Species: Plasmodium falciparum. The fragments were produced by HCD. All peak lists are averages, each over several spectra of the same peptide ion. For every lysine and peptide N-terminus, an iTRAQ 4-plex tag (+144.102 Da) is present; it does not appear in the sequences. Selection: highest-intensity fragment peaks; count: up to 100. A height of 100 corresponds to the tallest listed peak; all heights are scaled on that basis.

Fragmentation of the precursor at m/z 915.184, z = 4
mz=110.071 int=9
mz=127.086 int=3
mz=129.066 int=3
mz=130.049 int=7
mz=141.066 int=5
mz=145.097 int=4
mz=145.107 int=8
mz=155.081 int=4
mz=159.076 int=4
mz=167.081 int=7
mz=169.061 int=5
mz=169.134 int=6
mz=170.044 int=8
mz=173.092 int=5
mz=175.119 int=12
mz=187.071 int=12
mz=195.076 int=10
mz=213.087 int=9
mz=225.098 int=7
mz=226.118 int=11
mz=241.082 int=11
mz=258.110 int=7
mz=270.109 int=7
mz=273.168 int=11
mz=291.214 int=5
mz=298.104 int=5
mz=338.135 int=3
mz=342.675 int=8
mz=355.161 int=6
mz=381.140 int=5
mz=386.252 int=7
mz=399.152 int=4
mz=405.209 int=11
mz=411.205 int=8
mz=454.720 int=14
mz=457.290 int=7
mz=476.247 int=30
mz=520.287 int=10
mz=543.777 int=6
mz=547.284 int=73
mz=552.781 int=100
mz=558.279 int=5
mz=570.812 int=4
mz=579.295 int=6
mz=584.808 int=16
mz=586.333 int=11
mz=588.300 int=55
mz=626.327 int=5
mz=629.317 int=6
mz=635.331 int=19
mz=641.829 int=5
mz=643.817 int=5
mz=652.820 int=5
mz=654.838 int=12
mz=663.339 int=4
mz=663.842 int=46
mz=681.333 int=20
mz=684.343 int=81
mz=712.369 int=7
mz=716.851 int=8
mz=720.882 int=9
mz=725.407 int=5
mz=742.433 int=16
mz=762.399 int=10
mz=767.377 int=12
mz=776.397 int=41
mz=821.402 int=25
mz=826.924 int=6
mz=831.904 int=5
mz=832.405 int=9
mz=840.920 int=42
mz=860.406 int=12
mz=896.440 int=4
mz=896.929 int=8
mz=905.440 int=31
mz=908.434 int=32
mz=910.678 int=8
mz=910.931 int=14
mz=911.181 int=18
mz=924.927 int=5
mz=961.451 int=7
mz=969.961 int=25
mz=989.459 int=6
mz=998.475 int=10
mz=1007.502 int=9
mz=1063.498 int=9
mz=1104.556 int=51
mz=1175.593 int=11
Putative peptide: QIAERPAEETGPQEEEGETAGEAPVSHHAATER
Confidence in the match: confident
Chemical formula: C148[13C]3H237N46[15N]O59; Calculated mass: 3656.7061 Da
Peak identities: [(175.119, "y1"), (405.209, "y3"), (476.247, "y4"), (547.284, "y5"), (684.343, "y6"), (342.675, "y6^2"), (821.402, "y7"), (411.205, "y7^2"), (908.434, "y8"), (454.720, "y8^2"), (1007.502, "y9"), (1104.556, "y10"), (552.781, "y10^2"), (1175.593, "y11"), (588.300, "y11^2"), (652.820, "y12^2"), (681.333, "y13^2"), (716.851, "y14^2"), (767.377, "y15^2"), (860.406, "y17^2"), (924.927, "y18^2"), (273.168, "b1"), (386.252, "b2"), (457.290, "b3"), (586.333, "b4"), (742.433, "b5"), (520.287, "b8^2"), (584.808, "b9^2"), (635.331, "b10^2"), (663.842, "b11^2"), (712.369, "b12^2"), (776.397, "b13^2"), (840.920, "b14^2"), (905.440, "b15^2"), (969.961, "b16^2"), (998.475, "b17^2"), (543.777, "y10-18^2"), (579.295, "y11-18^2"), (643.817, "y12-18^2"), (725.407, "b5-17"), (626.327, "b10-18^2"), (654.838, "b11-18^2"), (832.405, "b14-17^2"), (896.440, "b15-18^2"), (896.929, "b15-17^2"), (961.451, "b16-17^2"), (910.678, "precursor-18^4"), (910.931, "precursor-17^4"), (127.086, "internal GP-28"), (129.066, "internal AG"), (141.066, "internal TG-18"), (145.097, "internal TA-28"), (155.081, "internal GP"), (159.076, "internal TG"), (169.061, "internal EG-18"), (173.092, "internal TA"), (187.071, "internal EG"), (225.098, "internal SH"), (226.118, "internal PQ"), (258.110, "internal QE"), (355.161, "internal PQE"), (558.279, "internal PVSHH"), (629.317, "internal PVSHHA"), (110.071, "H immonium"), (145.107, "whole tag"), (911.181, "precursor-17^4 isotope")]